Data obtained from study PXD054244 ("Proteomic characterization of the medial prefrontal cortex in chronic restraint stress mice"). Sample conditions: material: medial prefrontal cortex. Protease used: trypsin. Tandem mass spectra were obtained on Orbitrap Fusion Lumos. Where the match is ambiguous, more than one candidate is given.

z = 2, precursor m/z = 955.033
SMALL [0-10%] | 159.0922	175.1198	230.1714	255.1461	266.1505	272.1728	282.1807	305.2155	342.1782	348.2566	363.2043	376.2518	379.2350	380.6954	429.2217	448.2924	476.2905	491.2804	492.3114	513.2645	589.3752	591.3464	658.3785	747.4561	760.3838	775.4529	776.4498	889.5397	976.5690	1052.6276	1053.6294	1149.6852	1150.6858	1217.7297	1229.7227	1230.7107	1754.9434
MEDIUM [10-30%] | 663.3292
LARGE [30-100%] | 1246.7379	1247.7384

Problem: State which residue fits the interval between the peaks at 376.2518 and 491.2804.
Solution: With a residue mass of 115.0269, aspartate (D) matches the gap of 115.0286.

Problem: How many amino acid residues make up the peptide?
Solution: It contains 15 residues.

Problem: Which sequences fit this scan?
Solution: [+304.2071]-ADGDPPPAILWLSPR [99%]

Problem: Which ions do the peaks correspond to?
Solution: y1 at 175.1198 | y2 at 272.1728 | y9 at 1052.6276 | y10 at 1149.6852 | y11 at 1246.7379 | b1 at 376.2518 | b2 at 491.2804 | b4 at 663.3292 | b5 at 760.3838 | y2-NH3 at 255.1461 | y3-NH3 at 342.1782 | a1 at 348.2566 | internal PPA at 266.1505 | internal PAI at 282.1807 | internal PPPA at 363.2043 | internal PPAI at 379.2350 | internal PPPAI at 476.2905 | internal PPPAIL at 589.3752 | Imm-W at 159.0922 | whole tag at 305.2155

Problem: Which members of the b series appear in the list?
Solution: b1, b2, b4 and b5.

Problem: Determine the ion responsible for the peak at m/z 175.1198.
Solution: For m/z 175.1198, the assignment is y1: the last residue (R), charge 1+.

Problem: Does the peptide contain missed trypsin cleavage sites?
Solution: No missed sites.

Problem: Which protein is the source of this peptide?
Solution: Leucine-rich repeat and immunoglobulin-like domain-containing nogo receptor-interacting protein 1 (Lingo1, Q9D1T0), residues 442 to 456.